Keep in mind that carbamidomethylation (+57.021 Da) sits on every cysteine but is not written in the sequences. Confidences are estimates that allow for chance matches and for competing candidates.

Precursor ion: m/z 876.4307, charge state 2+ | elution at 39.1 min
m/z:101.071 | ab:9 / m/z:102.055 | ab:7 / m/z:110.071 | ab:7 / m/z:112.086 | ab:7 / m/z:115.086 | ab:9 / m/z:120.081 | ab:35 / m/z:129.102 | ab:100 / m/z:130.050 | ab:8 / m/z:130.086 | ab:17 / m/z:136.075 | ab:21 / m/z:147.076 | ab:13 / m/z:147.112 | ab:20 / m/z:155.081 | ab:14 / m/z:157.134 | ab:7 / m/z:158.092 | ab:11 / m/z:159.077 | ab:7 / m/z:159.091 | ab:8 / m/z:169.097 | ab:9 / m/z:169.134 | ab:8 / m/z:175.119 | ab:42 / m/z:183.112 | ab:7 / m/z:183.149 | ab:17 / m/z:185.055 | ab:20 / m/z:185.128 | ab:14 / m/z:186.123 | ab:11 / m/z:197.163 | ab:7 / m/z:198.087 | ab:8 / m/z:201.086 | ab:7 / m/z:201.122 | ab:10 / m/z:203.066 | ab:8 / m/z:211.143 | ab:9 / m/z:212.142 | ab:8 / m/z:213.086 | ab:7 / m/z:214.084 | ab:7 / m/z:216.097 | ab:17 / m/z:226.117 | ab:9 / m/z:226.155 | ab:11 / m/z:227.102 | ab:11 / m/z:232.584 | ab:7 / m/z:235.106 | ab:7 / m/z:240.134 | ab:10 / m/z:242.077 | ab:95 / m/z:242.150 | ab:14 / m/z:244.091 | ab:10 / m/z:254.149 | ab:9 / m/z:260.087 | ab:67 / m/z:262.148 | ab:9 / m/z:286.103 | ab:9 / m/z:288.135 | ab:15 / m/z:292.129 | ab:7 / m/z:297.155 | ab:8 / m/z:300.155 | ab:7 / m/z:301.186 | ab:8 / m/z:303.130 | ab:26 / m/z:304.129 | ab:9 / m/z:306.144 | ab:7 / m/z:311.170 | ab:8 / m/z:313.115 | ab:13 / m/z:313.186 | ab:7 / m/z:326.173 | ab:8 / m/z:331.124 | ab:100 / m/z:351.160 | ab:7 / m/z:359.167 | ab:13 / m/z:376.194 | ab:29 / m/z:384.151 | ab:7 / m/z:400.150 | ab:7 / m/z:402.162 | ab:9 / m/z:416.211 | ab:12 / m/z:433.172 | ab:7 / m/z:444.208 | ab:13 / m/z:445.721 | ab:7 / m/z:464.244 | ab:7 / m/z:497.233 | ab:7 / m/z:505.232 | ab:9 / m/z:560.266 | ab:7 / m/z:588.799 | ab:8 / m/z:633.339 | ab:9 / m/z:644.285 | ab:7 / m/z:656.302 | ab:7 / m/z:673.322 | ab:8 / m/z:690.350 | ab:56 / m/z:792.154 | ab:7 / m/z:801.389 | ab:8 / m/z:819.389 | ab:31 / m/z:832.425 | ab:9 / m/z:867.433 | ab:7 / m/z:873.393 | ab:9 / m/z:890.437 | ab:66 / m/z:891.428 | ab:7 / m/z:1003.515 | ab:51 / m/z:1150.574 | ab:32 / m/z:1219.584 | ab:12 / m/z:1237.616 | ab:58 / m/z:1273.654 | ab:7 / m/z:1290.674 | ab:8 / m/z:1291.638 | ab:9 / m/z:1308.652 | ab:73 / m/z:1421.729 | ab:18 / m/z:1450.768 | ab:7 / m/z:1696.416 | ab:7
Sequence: DSGAIASFLAEGKENSR 0.99
Modifications: none
Elemental formula: C73H118N22O28
Monoisotopic mass: 1750.8486 Da
Backbone bonds with an ion: 15 of 16
Observed mass: 1750.847 Da
Order not fixed by the main ion series: D1-S2
Marked peaks: [(102.06, "imm(E)"), (112.09, "imm(R-NH3)"), (120.08, "imm(F)"), (157.13, "int AI-CO"), (158.09, "y1-NH3"), (159.08, "int AS"), (175.12, "y1"), (185.06, "b2-H2O"), (185.13, "int AI"), (186.12, "int GK"), (198.09, "int SGA-H2O"), (201.09, "int AE"), (203.07, "b2"), (216.10, "int SGA"), (235.11, "int SF"), (242.08, "b3-H2O"), (242.15, "int GAI"), (244.09, "int EN"), (260.09, "b3"), (262.15, "y2"), (288.14, "int ASF-H2O"), (303.13, "a4"), (306.14, "int ASF"), (313.12, "b4-H2O"), (313.19, "int GAIA"), (331.12, "b4"), (359.17, "y3-NH3"), (376.19, "y3"), (416.21, "a5"), (444.21, "b5"), (445.72, "y8(2+)"), (497.23, "b6-H2O"), (505.23, "y4"), (633.34, "y5"), (673.32, "y6-NH3"), (690.35, "y6"), (801.39, "y7-H2O"), (819.39, "y7"), (867.43, "p-H2O(2+)"), (873.39, "y8-NH3"), (890.44, "y8"), (1003.52, "y9"), (1150.57, "y10"), (1237.62, "y11"), (1291.64, "y12-NH3"), (1308.65, "y12"), (1421.73, "y13")]

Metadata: Recorded for this sample: run type: standard. Fragmentation by HCD. Origin: chemical peptide synthesis.